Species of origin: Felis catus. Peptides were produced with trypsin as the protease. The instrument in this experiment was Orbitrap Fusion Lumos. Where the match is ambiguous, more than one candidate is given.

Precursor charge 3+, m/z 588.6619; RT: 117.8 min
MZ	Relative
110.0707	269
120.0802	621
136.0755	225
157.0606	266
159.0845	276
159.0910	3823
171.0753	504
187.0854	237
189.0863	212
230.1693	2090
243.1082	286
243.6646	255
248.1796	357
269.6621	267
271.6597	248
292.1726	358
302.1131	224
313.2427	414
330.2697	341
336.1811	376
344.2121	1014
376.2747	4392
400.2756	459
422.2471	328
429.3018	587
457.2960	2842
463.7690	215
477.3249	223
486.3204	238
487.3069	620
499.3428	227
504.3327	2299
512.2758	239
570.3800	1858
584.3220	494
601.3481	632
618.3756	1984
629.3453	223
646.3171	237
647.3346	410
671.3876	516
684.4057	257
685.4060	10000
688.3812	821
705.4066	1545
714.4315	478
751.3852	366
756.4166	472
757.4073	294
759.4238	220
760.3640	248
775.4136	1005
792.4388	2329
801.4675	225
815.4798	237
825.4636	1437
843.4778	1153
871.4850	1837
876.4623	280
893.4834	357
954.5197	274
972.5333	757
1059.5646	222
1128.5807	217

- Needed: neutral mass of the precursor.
  It is 1762.964 Da, since (m/z − 1.00728) × 3 gives that value.

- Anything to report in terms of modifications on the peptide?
  Yes. On the peptide: a TMT 6/10/11-plex tag on the N-terminus and a TMT 6/10/11-plex tag on K11.

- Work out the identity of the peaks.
  376.2747 [y1], 504.3327 [y2], 618.3756 [y3], 705.4066 [y4], 792.4388 [y5], 893.4834 [y6], 344.2121 [b1], 457.2960 [b2], 570.3800 [b3], 685.4060 [b4], 871.4850 [b5], 972.5333 [b6], 1059.5646 [b7], 486.3204 [y2-H2O], 487.3069 [y2-NH3], 601.3481 [y3-NH3], 688.3812 [y4-NH3], 775.4136 [y5-NH3], 876.4623 [y6-NH3], 954.5197 [b6-H2O], 1128.5807 [b8-H2O], 429.3018 [a2], 171.0753 [internal TS-H2O], 189.0863 [internal TS], 243.1082 [internal NQ], 302.1131 [internal DW], 159.0910 [immonium W], 230.1693 [whole tag]

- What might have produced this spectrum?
  * [TMT6plex]-NILDWTSSNQK[TMT6plex] (very high)

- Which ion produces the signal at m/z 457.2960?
  You are looking at b2 at m/z 457.2960, which corresponds to the first 2 residues (NI), charge 1+.

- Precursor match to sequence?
  Compared with the calculated m/z (588.6613), the error amounts to +1.1 ppm.